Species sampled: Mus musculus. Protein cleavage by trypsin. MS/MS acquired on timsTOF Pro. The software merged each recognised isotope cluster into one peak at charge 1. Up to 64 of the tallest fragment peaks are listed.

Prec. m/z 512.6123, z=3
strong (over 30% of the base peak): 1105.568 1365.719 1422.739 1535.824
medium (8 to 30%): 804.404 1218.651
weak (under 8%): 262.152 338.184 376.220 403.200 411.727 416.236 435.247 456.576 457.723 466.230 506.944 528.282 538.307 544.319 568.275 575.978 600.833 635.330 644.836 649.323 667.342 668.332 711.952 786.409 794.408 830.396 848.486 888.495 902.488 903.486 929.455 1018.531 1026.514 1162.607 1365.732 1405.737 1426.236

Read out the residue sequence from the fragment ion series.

The precursor, m/z 512.6123 with charge state 3+, has neutral mass 1534.815 Da.

In the y series, reading runs from the C-terminus and begins at water plus a proton (19.018):
y2 262.152: +243.134 = a gap, perhaps D + K, or R + S
y4 538.307: +276.155 = a gap, perhaps L/I + Y
y5 667.342: +129.035 = E
y6 804.404: +137.062 = H
y? 1018.531: +214.127 = a gap, perhaps L/I + T
y? 1105.568: +87.037 = S
y? 1218.651: +113.083 = L/I
y? 1365.719: +147.068 = F
y? 1422.739: +57.020 = G
From the last y ion to the whole peptide (MH+): 113.08 = L/I

What the steps support is LGFLS{214.127}HE{276.155}{243.134}; they leave the rest open. Each L may be isoleucine.

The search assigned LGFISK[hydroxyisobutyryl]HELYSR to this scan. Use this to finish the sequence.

214.127 = K[hydroxyisobutyryl] (calculated 214.132)
276.155 = LY (calculated 276.147)
243.134 = SR (calculated 243.133)
Peptide mass: 1534.814 Da (calculated).

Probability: 90%
Explained peaks:
262.152 → y2
435.247 → b7^2
506.944 → precursor-17^3
538.307 → y4
568.275 → internal-SK[hydroxyisobutyryl]HE
649.323 → y5-18
667.342 → y5
804.404 → y6
1018.531 → y7
1105.568 → y8
1218.651 → y9
1365.719 → y10
1422.739 → y11
1535.824 → precursor